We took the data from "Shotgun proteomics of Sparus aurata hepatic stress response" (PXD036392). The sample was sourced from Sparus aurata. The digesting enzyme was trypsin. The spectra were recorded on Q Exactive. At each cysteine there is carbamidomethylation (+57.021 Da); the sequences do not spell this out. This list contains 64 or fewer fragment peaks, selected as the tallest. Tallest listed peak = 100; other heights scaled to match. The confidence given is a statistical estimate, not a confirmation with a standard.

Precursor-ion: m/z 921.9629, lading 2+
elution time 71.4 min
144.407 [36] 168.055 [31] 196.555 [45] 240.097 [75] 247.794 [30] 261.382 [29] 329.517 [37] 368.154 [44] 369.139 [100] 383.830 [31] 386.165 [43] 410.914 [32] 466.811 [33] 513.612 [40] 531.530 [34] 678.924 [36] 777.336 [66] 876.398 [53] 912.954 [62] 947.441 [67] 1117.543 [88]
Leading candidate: QQEILNGIAVTDENGNK (90%)
PTMs: none; Error: -0.4 ppm; Backbone bonds with an ion: 5 of 16; Residues the ladder does not order: Q1-E3, I4-N6, G7-I8, T11-K17
Peak assignments: b2-NH3 (240.097); b3-H2O (368.154); b3-NH3 (369.139); b3 (386.165); y7 (777.336); y8 (876.398); prec-H2O++ (912.954); y9 (947.441); y11 (1117.543)